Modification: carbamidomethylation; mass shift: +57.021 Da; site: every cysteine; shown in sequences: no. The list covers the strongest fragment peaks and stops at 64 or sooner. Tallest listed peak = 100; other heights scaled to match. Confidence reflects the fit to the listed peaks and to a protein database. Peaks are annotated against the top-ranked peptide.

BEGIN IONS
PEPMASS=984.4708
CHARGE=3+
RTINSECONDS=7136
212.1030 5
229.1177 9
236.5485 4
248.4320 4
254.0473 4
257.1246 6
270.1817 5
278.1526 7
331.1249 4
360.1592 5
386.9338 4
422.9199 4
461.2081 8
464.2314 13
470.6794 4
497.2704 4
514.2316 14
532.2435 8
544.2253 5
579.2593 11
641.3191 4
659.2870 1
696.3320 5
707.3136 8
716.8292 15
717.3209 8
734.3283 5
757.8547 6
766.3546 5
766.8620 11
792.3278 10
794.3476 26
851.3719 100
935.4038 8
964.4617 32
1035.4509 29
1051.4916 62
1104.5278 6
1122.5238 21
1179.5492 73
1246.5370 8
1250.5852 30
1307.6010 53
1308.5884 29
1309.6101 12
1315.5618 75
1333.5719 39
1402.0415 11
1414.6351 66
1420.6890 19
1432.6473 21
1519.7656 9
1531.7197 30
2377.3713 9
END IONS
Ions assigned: {"278.1526": "y2 +MK", "464.2314": "y3 +W", "579.2593": "y4 +D", "707.3136": "y5 +Q", "794.3476": "y6 +S", "851.3719": "y7 +G", "964.4617": "y8 +I", "1051.4916": "y9 +S", "1122.5238": "y10 +A", "1179.5492": "y11 +G", "1250.5852": "y12 +A", "1307.6010": "y13 +G", "1420.6890": "y14 +I", "1519.7656": "y15 +V", "229.1177": "b2 +DL", "360.1592": "b3 +M", "461.2081": "b4 +T", "532.2435": "b5 +A", "792.3278": "b7 +ME", "1035.4509": "b9 +KD", "1246.5370": "b11 +PN", "1333.5719": "b12 +S", "1432.6473": "b13 +V", "716.8292": "b13(2+)", "1531.7197": "b14 +V", "766.3546": "b14(2+)", "1104.5278": "y10-H2O", "514.2316": "b5-H2O", "1315.5618": "b12-H2O", "1414.6351": "b13-H2O", "757.8547": "b14-NH3(2+)", "212.1030": "int(PN)", "257.1246": "int(GAGA)", "270.1817": "int(VIG)", "331.1249": "int(SQD)", "497.2704": "int(PNSVV)"}
Ranked matches:
  DLMTAMEKDPNSVVIGAGASIGSQDWMK | 0.99
Calculated mass: 2950.3875 Da; Bonds covered: 22 of 27; Stretches of unproven order: D1-L2, M6-E7, K8-D9, P10-N11, M27-K28

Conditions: Source species: Salmonella enterica subsp. enterica serovar Typhimurium str. 14028S. Conditions of this sample: strain: 14028s (NCTC 12023); genotype: wild type; material: whole cell lysate; treatment: growth temperature 20 °C; medium: LB medium. Protease used: trypsin. Acquisition instrument: Q Exactive.